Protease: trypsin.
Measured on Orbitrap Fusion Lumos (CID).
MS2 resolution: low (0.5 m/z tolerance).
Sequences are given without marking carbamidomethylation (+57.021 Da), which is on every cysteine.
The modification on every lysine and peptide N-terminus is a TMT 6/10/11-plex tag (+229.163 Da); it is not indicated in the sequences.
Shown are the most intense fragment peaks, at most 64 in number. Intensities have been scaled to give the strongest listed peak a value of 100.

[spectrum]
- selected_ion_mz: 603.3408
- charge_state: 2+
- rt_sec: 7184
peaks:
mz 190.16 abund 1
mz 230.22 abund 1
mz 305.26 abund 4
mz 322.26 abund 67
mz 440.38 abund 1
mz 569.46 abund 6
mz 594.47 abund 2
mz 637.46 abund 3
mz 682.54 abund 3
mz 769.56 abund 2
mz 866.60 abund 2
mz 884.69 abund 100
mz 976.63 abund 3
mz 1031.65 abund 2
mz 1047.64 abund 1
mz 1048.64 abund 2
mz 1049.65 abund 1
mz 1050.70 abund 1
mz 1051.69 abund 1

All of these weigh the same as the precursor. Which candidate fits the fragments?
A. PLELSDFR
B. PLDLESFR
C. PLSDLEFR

Option: A; peptide: PLELSDFR. b and y ion matches: 8 for A, 4 for B and 4 for C.

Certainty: 99%
Peak labels: 305.26 y2-NH3 | 322.26 y2 | 440.38 b2 | 569.46 b3 | 637.46 y5 | 682.54 b4 | 769.56 b5 | 866.60 b6-H2O | 884.69 b6 | 1031.65 b7